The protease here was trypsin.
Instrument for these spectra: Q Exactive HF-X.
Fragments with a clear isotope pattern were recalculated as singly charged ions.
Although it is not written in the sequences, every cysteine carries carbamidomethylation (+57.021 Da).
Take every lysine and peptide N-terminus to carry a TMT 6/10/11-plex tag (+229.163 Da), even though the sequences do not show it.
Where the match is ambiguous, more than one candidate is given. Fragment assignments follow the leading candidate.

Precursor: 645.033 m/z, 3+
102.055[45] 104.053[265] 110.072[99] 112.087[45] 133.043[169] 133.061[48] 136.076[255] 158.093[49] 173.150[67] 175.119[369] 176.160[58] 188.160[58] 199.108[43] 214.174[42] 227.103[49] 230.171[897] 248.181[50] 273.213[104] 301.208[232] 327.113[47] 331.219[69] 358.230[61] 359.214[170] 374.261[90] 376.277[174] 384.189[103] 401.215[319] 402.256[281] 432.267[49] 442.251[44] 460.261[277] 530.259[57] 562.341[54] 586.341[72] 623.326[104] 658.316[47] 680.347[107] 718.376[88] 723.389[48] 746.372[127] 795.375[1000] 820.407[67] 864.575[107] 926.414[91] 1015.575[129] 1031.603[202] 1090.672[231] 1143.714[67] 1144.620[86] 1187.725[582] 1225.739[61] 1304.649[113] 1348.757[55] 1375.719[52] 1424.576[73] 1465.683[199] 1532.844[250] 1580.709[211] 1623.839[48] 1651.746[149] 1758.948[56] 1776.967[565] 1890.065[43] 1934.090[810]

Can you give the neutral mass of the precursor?
1932.077 Da, from (m/z − 1.00728) × 3.

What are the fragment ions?
immonium E 102.055
immonium M 104.053
immonium C(cam) 133.043
tag ion 230.171
a1 273.213
b1 301.208
a2 374.261
y1 376.277
b2 402.256
b4 586.341
a5 718.376
b5 746.372
y3 864.575
y5 1090.672
y6 1187.725

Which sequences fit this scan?
1) ATPSCPPEMKK, 0.99